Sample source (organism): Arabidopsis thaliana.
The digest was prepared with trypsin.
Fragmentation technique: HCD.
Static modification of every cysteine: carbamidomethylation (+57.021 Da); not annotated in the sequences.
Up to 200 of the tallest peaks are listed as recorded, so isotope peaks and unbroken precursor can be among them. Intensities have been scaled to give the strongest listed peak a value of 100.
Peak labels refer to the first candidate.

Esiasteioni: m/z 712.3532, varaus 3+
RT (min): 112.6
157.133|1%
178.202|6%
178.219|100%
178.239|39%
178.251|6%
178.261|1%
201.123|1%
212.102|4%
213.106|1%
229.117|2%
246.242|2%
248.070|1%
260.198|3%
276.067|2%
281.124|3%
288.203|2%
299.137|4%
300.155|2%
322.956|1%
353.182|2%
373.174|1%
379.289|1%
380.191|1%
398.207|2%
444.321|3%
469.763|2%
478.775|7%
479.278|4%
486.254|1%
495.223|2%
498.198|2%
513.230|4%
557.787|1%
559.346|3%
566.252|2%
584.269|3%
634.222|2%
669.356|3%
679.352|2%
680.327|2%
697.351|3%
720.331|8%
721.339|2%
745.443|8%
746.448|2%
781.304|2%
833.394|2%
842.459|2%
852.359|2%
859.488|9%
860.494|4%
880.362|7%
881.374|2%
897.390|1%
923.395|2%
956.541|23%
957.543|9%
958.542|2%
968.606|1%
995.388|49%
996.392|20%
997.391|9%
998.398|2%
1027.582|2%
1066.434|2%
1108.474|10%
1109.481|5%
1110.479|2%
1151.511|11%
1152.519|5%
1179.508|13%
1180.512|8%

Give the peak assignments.
ion	m/z
y2 +LK	260.20
y4 +AL	444.32
y5 +D	559.35
y7 +SV	745.44
y8 +N	859.49
y9 +P	956.54
y9²⁺	478.78
y10 +A	1027.58
b2 +DC	276.07
b5 +SDR	634.22
b7 +FV	880.36
b8 +D	995.39
b8²⁺	498.20
b9 +L	1108.47
b10 +A	1179.51
y8-NH3	842.46
a2	248.07
a10	1151.51
internal PNS-H2O	281.12
internal PNS	299.14
internal DLA	300.16
internal SVDA	373.17
internal PNSVD	513.23
internal PNSVDA	584.27
y9²⁺+i	479.28
y7+i	746.45
y8+i	860.49
y9+i	957.54
y9+2i	958.54
b8+i	996.39
b8+2i	997.39
b8+3i	998.40
b9+i	1109.48
b9+2i	1110.48
a10+i	1152.52
b10+i	1180.51

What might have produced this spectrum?
DCSDRFVDLAPNSVDALLK
Posterior probability: 99%